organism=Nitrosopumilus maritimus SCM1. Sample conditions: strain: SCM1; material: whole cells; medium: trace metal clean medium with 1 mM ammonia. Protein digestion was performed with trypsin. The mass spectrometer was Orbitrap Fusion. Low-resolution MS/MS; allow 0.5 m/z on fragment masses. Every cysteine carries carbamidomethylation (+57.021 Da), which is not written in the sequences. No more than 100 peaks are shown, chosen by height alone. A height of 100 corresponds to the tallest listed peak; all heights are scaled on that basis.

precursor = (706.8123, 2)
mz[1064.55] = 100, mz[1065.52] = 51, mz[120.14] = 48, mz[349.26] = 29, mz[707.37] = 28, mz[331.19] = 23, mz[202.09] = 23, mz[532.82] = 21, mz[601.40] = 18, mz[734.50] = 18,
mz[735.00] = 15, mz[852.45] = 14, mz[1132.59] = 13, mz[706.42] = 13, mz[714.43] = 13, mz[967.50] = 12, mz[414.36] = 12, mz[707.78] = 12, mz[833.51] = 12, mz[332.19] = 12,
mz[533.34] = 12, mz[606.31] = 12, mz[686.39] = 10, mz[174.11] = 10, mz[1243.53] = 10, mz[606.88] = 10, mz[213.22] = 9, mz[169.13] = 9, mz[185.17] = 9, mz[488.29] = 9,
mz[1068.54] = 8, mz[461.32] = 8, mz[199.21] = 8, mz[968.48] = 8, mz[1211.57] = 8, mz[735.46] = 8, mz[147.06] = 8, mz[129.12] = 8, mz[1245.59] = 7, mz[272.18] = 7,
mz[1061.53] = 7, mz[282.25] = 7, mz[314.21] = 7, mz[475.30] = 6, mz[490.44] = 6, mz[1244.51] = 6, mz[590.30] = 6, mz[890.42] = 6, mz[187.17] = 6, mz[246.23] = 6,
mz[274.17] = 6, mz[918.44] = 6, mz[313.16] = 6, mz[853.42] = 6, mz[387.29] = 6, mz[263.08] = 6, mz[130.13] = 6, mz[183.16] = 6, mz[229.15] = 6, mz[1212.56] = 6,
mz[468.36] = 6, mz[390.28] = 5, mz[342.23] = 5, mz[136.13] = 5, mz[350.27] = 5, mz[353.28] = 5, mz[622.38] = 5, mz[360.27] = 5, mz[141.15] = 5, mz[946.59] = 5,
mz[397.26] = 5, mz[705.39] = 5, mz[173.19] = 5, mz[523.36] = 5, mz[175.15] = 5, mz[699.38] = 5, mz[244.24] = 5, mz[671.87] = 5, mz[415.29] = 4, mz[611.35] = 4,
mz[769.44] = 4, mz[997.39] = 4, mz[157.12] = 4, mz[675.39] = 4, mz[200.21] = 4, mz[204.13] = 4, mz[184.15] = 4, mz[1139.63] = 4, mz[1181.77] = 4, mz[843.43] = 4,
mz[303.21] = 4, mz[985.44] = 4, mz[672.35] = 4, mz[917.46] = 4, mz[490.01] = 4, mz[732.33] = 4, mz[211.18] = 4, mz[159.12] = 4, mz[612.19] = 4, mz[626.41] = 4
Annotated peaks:
y1: 147.06
y3: 390.28
y4: 461.32
y5: 590.30
y7: 852.45
y8: 967.50
y9: 1064.55
y9(2+): 532.82
y10: 1211.57
y10(2+): 606.31
b2: 202.09
b3: 349.26
y1-H2O: 129.12
b2-NH3: 185.17
b3-H2O: 331.19
a2: 174.11
a5: 533.34
immonium F: 120.14
immonium W: 159.12
b3 13C: 350.27
y7 13C: 853.42
y8 13C: 968.48
y9 13C: 1065.52
y10 13C: 1212.56
Peptide call: NSFPDFDEAGWK (prob. 98%)
Mods: none
Molecular formula: C65H85N15O21
Share of listed intensity explained: 45%
Bonds covered: 8 of 11
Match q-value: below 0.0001
Protein: DNA primase small subunit PriS (priS, A9A557)
Position in protein: 225-236
Observed mass: 1411.610 Da